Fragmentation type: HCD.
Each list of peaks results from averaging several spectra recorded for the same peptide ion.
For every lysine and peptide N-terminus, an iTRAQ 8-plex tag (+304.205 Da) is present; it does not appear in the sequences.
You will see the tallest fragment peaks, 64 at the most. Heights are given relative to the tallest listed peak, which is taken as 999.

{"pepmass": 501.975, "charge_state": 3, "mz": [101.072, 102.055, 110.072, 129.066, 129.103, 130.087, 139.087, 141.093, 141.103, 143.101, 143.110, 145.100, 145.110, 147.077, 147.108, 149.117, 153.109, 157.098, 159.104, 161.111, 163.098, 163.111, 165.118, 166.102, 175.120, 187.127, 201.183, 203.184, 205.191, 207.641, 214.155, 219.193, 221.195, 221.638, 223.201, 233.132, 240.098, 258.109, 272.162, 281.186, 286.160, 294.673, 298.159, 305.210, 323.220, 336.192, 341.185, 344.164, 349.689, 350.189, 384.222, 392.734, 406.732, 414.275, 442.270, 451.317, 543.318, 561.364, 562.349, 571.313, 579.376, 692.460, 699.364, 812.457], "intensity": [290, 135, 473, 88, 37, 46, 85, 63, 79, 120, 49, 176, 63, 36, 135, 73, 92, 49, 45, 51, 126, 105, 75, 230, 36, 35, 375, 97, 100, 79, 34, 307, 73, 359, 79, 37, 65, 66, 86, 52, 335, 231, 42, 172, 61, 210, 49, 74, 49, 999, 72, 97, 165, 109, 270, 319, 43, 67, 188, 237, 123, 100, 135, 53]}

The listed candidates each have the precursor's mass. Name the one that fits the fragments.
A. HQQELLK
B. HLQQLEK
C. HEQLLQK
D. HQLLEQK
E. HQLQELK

C - HEQLLQK.

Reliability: almost certain, 99%
Fragment ions:
mz,ion
101.07,immonium Q
102.06,immonium E
110.07,immonium H
221.64,b1^2+
240.10,internal EQ-H2O
258.11,internal EQ
286.16,b2^2+
305.21,whole tag
341.19,b3-H2O^2+
350.19,b3^2+
406.73,b4^2+
414.28,a1
442.27,b1
451.32,y1
543.32,a2
561.36,y2-H2O
562.35,y2-NH3
571.31,b2
579.38,y2
692.46,y3
699.36,b3
812.46,b4